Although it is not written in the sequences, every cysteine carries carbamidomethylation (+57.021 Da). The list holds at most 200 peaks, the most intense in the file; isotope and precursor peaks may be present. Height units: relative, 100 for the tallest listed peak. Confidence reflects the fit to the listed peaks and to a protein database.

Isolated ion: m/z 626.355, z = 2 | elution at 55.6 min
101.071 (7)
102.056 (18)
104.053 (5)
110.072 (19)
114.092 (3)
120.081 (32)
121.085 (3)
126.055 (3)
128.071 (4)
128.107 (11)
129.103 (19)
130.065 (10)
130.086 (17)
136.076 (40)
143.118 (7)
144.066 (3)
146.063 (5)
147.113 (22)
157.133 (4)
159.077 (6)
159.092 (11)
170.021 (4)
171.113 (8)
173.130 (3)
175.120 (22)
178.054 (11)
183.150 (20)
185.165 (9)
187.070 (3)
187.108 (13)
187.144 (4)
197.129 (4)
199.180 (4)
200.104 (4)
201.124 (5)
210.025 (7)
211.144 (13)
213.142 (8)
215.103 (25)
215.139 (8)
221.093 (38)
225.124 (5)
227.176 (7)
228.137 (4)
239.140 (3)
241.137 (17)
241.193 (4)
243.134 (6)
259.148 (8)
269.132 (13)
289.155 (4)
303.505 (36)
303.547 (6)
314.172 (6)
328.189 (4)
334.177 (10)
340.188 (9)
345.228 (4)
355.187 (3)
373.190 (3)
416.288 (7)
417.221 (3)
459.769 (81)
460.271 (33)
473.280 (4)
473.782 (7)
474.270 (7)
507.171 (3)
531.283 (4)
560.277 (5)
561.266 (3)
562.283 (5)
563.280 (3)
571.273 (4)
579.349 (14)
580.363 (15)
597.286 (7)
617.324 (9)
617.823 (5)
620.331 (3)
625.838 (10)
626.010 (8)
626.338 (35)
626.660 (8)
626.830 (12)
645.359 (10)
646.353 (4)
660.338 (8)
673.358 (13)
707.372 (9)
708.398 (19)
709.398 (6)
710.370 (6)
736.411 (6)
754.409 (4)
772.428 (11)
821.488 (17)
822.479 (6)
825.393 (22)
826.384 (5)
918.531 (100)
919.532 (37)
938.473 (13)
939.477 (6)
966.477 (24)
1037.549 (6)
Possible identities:
1. YGIPLEYGLVK, 99%
Formula: C61H94N12O16
Monoisotopic mass: 1250.6911 Da
Intensity explained: 40%
Backbone bonds with an ion: 6 of 10
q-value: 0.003
Fragment annotation:
102.056: imm(E)
129.103: y1-H2O
130.086: y1-NH3
136.076: imm(Y)
147.113: y1
221.093: b2
334.177: b3
340.188: internal-PLE
416.288: y4
459.769: y8++
460.271: y8++ isotope
560.277: internal-PLEYG
579.349: y5
645.359: a6
673.358: b6
708.398: y6
709.398: y6 isotope
918.531: y8
919.532: y8 isotope

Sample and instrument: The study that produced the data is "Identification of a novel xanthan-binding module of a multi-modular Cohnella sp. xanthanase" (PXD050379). Species of origin: Cohnella sp. A xanthan-degrading Cohnella sp. isolate from spoiled food thickener was grown on LB, glucose mineral medium or xanthan mineral medium. Culture supernatant secretomes (three biological replicates per medium) were compared by label-free proteomics to find xanthan-induced enzymes, leading to the xanthanase CspXan9 and its novel CBM66 xanthan-binding module. The sample: strain: 56 VKM B-36720; genome: JAZDQE000000000; material: culture supernatant (secretome); extract: in-gel tryptic digest. Digestion of the proteins employed trypsin. MS/MS on Q Exactive HF, fragmentation by HCD.